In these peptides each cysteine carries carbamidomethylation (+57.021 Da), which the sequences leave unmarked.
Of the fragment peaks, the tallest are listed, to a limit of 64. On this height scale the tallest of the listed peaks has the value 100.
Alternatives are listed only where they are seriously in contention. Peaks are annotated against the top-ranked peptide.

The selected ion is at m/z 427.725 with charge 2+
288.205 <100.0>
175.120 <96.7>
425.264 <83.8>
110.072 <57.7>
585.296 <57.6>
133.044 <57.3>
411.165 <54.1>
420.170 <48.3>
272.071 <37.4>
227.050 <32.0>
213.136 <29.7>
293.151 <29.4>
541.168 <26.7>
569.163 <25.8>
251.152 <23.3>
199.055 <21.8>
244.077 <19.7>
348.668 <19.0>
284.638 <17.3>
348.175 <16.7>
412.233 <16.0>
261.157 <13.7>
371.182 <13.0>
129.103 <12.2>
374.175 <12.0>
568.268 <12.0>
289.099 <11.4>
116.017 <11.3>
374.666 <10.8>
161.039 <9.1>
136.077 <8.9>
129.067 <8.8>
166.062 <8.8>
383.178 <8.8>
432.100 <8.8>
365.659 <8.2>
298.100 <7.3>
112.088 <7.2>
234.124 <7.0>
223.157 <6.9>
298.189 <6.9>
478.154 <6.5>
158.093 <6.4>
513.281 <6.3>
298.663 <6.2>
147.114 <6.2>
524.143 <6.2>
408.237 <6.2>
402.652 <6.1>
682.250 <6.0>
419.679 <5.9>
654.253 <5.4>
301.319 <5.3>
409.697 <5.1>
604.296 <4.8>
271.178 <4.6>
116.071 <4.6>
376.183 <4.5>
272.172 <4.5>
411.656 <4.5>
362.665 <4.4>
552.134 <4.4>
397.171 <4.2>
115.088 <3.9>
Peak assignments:
ion	m/z
y_1	147.114
y_2	261.157
y_3	376.183
y_5	604.296
y_6^2	371.182
b_2	251.152
y_1-18	129.103
y_6-17^2	362.665
a_2	223.157
imm(H)	110.072
Plausible peptides:
- IHIDDNK 0.60
Measured neutral mass: 853.435 Da

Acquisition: The sample was taken from Homo sapiens. The sample: material: explant culture medium; clinical group: normal (Collins grade 0-1); treatment: no treatment; time: pooled medium days 3-21; medium: low-glucose phenol red-free DMEM. The proteins had been digested by trypsin. Instrument: Q Exactive HF-X; fragmentation: HCD.